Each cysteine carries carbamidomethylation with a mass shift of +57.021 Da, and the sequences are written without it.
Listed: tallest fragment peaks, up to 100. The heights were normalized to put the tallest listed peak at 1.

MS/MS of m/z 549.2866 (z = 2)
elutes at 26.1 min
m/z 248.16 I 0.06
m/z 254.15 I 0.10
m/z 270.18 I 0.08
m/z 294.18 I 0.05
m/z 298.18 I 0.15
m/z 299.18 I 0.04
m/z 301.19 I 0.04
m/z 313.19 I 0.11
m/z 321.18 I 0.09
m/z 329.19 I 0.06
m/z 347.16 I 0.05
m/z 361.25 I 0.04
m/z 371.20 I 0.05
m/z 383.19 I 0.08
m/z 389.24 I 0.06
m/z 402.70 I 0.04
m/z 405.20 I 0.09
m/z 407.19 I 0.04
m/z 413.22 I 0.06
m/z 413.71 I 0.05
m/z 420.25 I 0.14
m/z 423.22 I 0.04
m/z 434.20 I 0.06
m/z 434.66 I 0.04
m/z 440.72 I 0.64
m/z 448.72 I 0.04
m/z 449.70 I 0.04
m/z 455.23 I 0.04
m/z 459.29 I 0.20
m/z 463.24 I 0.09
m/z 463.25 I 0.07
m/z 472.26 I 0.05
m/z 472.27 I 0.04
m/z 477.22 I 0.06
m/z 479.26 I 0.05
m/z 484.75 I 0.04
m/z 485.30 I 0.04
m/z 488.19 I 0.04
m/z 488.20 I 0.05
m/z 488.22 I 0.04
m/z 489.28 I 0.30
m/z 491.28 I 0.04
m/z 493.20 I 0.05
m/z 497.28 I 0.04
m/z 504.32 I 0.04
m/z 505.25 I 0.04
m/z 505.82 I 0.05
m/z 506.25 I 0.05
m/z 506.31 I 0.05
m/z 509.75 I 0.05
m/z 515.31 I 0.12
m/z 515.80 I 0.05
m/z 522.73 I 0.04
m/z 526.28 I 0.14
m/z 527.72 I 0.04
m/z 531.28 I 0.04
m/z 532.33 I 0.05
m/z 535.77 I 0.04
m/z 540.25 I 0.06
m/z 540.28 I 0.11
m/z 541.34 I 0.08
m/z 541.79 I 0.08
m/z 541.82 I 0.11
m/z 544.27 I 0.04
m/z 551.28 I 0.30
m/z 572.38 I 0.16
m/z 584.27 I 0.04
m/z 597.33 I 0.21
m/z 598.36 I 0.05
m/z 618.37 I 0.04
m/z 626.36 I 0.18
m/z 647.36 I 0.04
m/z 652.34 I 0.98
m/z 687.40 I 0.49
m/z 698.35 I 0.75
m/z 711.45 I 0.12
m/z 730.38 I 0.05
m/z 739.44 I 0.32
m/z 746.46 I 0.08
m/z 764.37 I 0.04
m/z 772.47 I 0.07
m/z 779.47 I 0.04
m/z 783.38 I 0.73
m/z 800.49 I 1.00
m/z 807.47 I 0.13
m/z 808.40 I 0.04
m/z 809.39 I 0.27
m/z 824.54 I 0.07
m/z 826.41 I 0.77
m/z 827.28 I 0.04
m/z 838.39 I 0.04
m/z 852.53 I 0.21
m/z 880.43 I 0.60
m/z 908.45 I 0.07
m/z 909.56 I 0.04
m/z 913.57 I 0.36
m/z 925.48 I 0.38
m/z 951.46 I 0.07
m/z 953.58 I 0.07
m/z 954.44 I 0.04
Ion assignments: y3 +SSK (321.18), y4 +V (420.25), y5 +M (551.28), y6 +F (698.35), y7 +Q (826.41), y7(2+) (413.71), y8 +V (925.48), y8(2+) (463.25), b9 (951.46), y7-H2O (808.40), y7-NH3 (809.39), y8-NH3 (908.45), y9-NH3(2+) (505.25), b3-H2O (254.15), b4-NH3 (383.19), precursor-H2O(2+) (540.28), VQFM internal (506.25)
Likeliest peptide: ATVQFMVSSK (high, 99%)
Molecular formula: C48H80N12O15S
Precursor error: -0.0 ppm
Backbone bonds with an ion: 7 of 9
Residues the ladder does not order: A1-T2
Probably co-isolated: FAPMYTVNR (2+, m/z 549.77): y4 (489.28), y5 (652.34), y6 (783.38), y7 (880.43)

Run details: The sample under study is from Flavobacterium sp. F52. Recorded for this sample: material: whole cells; medium: minimal A medium with glucose. Digest: trypsin. Spectrometer: Orbitrap Fusion.